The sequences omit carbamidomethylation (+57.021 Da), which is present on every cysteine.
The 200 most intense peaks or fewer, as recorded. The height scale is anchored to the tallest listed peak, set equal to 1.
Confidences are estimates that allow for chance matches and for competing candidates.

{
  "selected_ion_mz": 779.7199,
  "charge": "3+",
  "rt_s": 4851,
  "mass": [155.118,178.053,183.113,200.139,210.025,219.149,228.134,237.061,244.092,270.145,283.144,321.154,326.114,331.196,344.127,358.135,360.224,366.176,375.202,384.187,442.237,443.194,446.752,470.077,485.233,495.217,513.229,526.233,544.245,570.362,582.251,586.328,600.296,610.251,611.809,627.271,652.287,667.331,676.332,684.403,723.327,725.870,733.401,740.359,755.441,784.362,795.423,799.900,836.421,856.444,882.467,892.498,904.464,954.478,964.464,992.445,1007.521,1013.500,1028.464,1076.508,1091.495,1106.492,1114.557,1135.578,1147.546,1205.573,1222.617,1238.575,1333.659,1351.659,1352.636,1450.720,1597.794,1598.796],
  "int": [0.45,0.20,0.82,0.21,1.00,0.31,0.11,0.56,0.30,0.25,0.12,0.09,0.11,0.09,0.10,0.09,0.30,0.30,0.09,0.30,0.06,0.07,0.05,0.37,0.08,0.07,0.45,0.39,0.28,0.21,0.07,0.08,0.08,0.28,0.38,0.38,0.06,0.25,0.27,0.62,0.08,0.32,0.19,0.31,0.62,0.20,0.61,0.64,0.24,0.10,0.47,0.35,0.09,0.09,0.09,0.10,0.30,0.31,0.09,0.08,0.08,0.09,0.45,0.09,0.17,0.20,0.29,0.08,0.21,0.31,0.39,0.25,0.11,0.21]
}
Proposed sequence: (+26)-VGSNENIFVESQDHAGGPLNVK
Match confidence: 0.90
Mods: an acetaldehyde adduct on the N-terminus
Mass error: -0.8 ppm
Share of listed intensity explained: 52%
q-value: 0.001
Precursor neutral mass: 2336.138 Da
Order not shown by the fragments: V1-G2, P18-L19, N20-K22
Assignments: 183.113: b2; 684.403: y7; 755.441: y8; 513.229: b5; 155.118: a2; 611.809: y12^2+; 627.271: b6; 892.498: y9; 725.870: y14^2+; 1351.659: y13; 740.359: b7; 244.092: int NE; 366.176: b4-H2O; 1007.521: y10; 360.224: y3; 384.187: b4; 1222.617: y12; 610.251: b6-NH3; 676.332: y13^2+; 667.331: y13-H2O^2+; 1450.720: y14; 270.145: b3; 1333.659: y13-H2O; 570.362: y5; 200.139: int NI-CO; 1598.796: y15 isotope; 1597.794: y15; 228.134: int NI; 1135.578: y11; 358.135: int NEN; 375.202: int NIF; 723.327: b7-NH3; 485.233: a5; 495.217: b5-H2O; 446.752: y9^2+

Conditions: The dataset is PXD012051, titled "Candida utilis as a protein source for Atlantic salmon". The origin of the sample is Salmo salar. Proteins were proteolysed with trypsin. Measured on Q Exactive.